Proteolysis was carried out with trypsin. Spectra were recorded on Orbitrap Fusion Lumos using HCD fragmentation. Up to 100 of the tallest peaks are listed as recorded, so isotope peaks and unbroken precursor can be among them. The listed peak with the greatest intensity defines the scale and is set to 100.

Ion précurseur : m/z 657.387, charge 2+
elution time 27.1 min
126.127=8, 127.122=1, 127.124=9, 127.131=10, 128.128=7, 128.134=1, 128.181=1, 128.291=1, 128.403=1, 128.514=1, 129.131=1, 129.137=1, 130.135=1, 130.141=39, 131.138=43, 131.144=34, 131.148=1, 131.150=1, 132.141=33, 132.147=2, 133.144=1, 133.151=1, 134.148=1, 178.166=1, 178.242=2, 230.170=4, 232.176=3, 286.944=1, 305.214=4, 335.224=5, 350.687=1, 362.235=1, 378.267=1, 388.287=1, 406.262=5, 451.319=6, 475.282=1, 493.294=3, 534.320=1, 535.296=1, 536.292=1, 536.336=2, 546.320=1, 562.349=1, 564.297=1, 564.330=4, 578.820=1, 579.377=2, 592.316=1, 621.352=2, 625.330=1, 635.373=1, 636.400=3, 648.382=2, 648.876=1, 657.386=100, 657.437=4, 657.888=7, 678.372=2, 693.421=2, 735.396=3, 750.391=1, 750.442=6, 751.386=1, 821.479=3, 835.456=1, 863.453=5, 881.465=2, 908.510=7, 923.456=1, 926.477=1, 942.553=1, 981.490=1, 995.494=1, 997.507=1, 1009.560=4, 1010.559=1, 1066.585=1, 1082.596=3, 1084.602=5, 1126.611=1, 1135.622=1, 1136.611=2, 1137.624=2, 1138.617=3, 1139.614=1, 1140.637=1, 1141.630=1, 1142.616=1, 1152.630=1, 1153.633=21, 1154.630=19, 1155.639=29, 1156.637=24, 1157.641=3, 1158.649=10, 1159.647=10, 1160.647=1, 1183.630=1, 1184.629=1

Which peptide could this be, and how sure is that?
1. [TMTpro]-TSAGGGQK[TMTpro] (99%)

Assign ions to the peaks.
- tag reporter, 126.127
- tag reporter, 127.122
- tag reporter, 127.124
- tag reporter, 127.131
- tag reporter, 128.128
- tag reporter, 128.134
- tag reporter, 129.131
- tag reporter, 129.137
- tag reporter, 130.135
- tag reporter, 130.141
- tag reporter, 131.138
- tag reporter, 131.144
- tag reporter, 131.148
- tag reporter, 131.150
- tag reporter, 132.141
- tag reporter, 132.147
- tag reporter, 133.144
- tag reporter, 133.151
- tag reporter, 134.148
- cleaved tag, 305.214
- a(1), 378.267
- b(1), 406.262
- y(1), 451.319
- b(2)-H2O, 475.282
- b(2), 493.294
- a(3), 536.336
- b(3)-H2O, 546.320
- y(2)-NH3, 562.349
- b(3), 564.330
- y(2), 579.377
- b(4), 621.352
- y(3), 636.400
- precursor-H2O²⁺, 648.382
- precursor²⁺, 657.386
- precursor²⁺ 13C, 657.888
- b(5), 678.372
- y(4), 693.421
- b(6), 735.396
- y(5), 750.442
- y(6), 821.479
- a(7), 835.456
- b(7), 863.453
- y(7), 908.510

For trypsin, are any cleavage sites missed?
Missed cleavages: none.

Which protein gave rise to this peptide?
Procollagen-lysine,2-oxoglutarate 5-dioxygenase 1 (PLOD1, Q02809), residues 70 to 77.

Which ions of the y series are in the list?
y1, y2, y3, y4, y5, y6 and y7.

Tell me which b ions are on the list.
b1, b2, b3, b4, b5, b6 and b7.